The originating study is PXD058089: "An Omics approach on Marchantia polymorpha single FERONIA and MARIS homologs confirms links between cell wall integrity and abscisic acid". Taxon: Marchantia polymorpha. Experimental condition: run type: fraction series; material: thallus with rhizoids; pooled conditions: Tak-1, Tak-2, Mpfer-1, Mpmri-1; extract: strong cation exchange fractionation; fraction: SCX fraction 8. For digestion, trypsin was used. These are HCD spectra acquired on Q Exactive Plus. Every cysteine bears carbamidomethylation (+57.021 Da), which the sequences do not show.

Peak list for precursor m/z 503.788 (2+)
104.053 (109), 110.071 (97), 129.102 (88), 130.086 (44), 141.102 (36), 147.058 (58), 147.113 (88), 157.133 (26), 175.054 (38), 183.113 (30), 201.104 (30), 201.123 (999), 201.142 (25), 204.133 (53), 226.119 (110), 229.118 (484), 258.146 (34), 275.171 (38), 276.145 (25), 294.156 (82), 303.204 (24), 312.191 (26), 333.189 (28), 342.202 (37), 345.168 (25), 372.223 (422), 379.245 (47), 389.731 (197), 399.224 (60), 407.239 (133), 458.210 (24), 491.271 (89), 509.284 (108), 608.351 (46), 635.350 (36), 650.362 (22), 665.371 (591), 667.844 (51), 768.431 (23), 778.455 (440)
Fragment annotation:
m/z 201.123: a2
m/z 665.371: y6
m/z 229.118: b2
m/z 778.455: y7
m/z 372.223: y3
m/z 389.731: y7^2
m/z 407.239: internal LGVH
m/z 226.119: internal PQ
m/z 509.284: y4
m/z 110.071: immonium H
m/z 491.271: y4-H2O
m/z 129.102: y1-H2O
m/z 147.113: y1
m/z 294.156: internal GVH
m/z 399.224: b4
m/z 608.351: y5
m/z 130.086: y1-NH3
m/z 275.171: y2
m/z 342.202: b3
m/z 635.350: b6
m/z 258.146: y2-NH3
m/z 333.189: y6^2
Matches:
#1 DLLGVHPQK - firm
Mods: none | Bond coverage: 7 of 8 | Protein match: Ferredoxin--nitrite reductase, chloroplastic (Mp_3g24720, A0AAF6B4F9) | Location: 414-422 | Stretches of unproven order: D1-L2